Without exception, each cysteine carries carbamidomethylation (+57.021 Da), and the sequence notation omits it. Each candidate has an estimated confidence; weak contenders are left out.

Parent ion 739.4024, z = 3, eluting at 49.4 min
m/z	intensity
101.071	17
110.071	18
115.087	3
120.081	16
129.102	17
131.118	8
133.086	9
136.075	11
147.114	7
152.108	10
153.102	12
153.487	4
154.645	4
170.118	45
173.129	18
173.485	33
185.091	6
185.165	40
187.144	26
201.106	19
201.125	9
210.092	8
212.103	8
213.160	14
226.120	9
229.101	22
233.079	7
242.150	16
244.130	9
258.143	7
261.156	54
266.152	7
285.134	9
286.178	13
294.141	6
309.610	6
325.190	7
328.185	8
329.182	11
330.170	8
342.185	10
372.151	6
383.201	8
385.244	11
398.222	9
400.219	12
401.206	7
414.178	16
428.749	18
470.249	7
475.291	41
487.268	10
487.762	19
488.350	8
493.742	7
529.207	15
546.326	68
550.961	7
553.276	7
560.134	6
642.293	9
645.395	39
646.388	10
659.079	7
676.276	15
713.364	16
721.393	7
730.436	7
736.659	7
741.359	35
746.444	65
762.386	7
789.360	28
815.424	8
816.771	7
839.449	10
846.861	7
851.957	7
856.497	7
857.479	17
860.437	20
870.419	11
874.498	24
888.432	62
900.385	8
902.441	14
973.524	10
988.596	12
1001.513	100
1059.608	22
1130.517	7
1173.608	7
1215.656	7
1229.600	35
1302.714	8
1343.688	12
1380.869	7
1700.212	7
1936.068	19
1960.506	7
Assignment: VLDFEHFLPMLQTVAK(hib)NK (confidence 0.90)
PTMs: hydroxyisobutyrylation on K16 | Elemental formula: C103H162N24O28S | Calculated mass: 2215.1711 Da | Precursor mass error: +6.4 ppm | Explained intensity: 61% | Source protein: Myosin light polypeptide 6 (Myl6, Q60605) | Protein positions: 64-81 | Taxon: Mus musculus | Observed mass: 2215.185 Da
Matched peaks: 1001.513 (b(8)), 546.326 (y(4)), 746.444 (y(6)), 888.432 (b(7)), 261.156 (y(2)), 475.291 (y(3)), 185.165 (a(2)), 645.395 (y(5)), 741.359 (b(6)), 1229.600 (b(10)), 874.498 (y(7)), 229.101 (internal PM), 860.437 (a(7)), 201.106 (internal PM-CO), 428.749 (y(7)-H2O²⁺), 110.071 (H immonium), 173.129 (internal TV-CO), 129.102 (y(1)-H2O), 857.479 (y(7)-NH3), 101.071 (Q immonium), 120.081 (F immonium), 414.178 (internal FEH), 713.364 (a(6)), 242.150 (internal LQ), 529.207 (internal DFEH), 213.160 (b(2)), 286.178 (internal AK(hib)), 400.219 (internal AK(hib)N), 385.244 (internal VAK(hib)), 329.182 (internal K(hib)N), 870.419 (b(7)-H2O), 342.185 (internal LPM), 244.130 (y(2)-NH3), 201.125 (internal TV), 285.134 (internal HF), 398.222 (internal HFL), 328.185 (b(3)), 147.114 (y(1)), 856.497 (y(7)-H2O)

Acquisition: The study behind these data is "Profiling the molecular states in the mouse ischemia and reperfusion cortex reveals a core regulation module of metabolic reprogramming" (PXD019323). Sample source (organism): Mus musculus. Digestion was done with trypsin. The fragmentation method was HCD, and the measurements were made on Q Exactive Plus.